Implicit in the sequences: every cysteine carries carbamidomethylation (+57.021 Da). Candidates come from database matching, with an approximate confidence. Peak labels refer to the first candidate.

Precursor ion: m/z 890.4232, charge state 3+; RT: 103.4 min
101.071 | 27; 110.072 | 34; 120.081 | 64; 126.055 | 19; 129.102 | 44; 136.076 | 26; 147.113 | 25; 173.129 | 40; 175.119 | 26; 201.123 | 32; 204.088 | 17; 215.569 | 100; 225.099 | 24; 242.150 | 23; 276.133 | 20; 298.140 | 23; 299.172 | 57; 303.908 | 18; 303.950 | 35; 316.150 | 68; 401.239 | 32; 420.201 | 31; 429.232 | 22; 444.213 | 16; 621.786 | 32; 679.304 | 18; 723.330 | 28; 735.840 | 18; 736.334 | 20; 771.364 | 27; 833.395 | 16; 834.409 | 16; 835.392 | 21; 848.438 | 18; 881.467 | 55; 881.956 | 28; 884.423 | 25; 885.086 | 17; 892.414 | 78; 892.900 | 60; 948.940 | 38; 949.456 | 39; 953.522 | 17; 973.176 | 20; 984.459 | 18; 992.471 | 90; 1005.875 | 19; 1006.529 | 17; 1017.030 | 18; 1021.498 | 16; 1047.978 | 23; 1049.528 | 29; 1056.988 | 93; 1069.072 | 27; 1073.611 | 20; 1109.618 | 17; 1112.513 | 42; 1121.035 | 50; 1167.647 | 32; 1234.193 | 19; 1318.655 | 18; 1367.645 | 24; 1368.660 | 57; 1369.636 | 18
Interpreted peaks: 175.119 is y1; 420.201 is y3; 621.786 is y10^2; 679.304 is y11^2; 735.840 is y12^2; 771.364 is y13^2; 835.392 is y14^2; 892.414 is y15^2; 948.940 is y16^2; 992.471 is y17^2; 1056.988 is y18^2; 1121.035 is y19^2; 201.123 is b2; 316.150 is b3; 429.232 is b4; 1047.978 is y18-H2O^2; 1112.513 is y19-NH3^2; 298.140 is b3-H2O; 173.129 is a2; 401.239 is a4; 884.423 is precursor-H2O^3; 242.150 is internal-LQ; 101.071 is imm Q; 110.072 is imm H
Likeliest peptide: LSDLQESINQALDHVRDAEDMNR
Posterior probability: 0.99
Runners-up: none found
Modifications: none | Explained intensity: 44% | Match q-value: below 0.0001 | From protein: Laminin subunit alpha-4 (Lama4, P97927) | Protein positions: 478-500 | Organism: Mus musculus | Stretches of unproven order: L1-S2, H14-D20, M21-N22

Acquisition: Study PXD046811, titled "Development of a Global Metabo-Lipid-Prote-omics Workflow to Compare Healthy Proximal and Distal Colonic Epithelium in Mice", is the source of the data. The sample was obtained from Mus musculus. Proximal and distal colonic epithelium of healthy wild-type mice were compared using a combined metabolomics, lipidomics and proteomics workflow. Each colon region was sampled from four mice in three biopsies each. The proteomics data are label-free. Sample details: genotype: wild type; health: healthy. The protein sample was treated with trypsin for digestion. Run on Q Exactive HF-X, fragmented with HCD.